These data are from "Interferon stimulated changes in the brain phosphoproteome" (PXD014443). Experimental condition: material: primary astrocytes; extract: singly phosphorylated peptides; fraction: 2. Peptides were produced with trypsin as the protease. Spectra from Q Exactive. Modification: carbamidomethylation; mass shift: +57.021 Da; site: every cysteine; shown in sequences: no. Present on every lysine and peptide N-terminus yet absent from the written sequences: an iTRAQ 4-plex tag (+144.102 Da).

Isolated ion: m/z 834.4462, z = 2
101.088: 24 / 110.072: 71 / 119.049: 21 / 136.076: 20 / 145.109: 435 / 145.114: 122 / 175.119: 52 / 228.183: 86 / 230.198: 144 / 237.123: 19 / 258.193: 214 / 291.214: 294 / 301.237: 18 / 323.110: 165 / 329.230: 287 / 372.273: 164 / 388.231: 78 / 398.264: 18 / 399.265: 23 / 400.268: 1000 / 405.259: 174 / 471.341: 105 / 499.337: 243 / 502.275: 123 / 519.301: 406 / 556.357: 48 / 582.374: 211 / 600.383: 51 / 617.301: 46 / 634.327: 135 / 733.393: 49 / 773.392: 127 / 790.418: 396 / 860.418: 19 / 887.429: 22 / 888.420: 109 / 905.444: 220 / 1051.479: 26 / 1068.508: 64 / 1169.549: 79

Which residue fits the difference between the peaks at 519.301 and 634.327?
A gap of 115.026 fits aspartate (D), residue mass 115.027.

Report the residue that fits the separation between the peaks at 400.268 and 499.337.
Gap: 99.069 | Match: valine (V) | Residue mass: 99.068

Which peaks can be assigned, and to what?
y1 at 291.214 | y2 at 405.259 | y3 at 519.301 | y4 at 634.327 | y5 at 733.393 | y6 at 790.418 | y7 at 905.444 | y8 at 1068.508 | y9 at 1169.549 | b1 at 258.193 | b2 at 329.230 | b3 at 400.268 | b4 at 499.337 | b5 at 600.383 | y2-NH3 at 388.231 | y3-NH3 at 502.275 | y4-NH3 at 617.301 | y6-NH3 at 773.392 | y7-H2O at 887.429 | y7-NH3 at 888.420 | y8-NH3 at 1051.479 | b5-H2O at 582.374 | a1 at 230.198 | a2 at 301.237 | a3 at 372.273 | a4 at 471.341 | Imm-Y at 136.076 | tag ion at 145.109

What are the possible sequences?
  LAAVTYN(deam)GVDNNK	almost certain

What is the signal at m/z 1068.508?
m/z 1068.508: y8, the last 8 residues (YNGVDNNK), charge 1+.

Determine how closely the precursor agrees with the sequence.
Compared with the calculated m/z (834.4458), the error amounts to +0.5 ppm.

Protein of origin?
Septin-7 (Septin7, O55131), residues 313 to 325.